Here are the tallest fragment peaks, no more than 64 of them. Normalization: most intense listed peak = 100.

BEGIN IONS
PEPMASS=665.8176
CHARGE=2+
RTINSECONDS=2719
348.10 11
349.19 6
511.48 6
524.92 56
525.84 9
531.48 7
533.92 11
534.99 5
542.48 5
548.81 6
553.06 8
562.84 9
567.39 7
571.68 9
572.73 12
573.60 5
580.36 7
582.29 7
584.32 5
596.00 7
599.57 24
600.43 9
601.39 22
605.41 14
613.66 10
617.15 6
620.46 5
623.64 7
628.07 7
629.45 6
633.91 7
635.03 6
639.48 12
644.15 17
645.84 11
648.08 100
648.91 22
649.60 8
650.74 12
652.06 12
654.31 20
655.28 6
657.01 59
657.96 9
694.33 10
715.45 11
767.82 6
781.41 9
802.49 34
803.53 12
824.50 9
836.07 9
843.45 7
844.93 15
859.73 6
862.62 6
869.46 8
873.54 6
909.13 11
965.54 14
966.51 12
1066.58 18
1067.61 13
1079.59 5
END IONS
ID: YTTYSNPLTDR
ID confidence: 99%
Competing matches: n/a
Chemical formula: C58H87N15O21
Monoisotopic mass: 1329.6201 Da
Mass error: +0.4 ppm
Explained intensity: 30%
Cleavages seen: 5 of 10
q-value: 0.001
Precursor neutral mass: 1329.621 Da
Annotation: 524.92: y(9)-H2O++; 533.92: y(9)++; 601.39: y(5)+; 657.01: precursor-H2O++; 715.45: y(6)+; 802.49: y(7)+; 803.53: y(7)+ iso1; 965.54: y(8)+; 1066.58: y(9)+; 1067.61: y(9)+ iso1

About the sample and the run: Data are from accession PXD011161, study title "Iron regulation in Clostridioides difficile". The specimen is from Clostridioides difficile 050-P50-2011. Sample conditions: material: cells (cytoplasmic proteome); genotype: wild type; treatment: low iron; dose: 0.2 µM iron; time: exponential growth phase; medium: Clostridium difficile minimal medium (CDMM). Protein cleavage by trypsin. Spectra from LTQ Orbitrap Elite, fragmentation method CID. Fragments were measured at unit resolution, so match them within 0.5 m/z.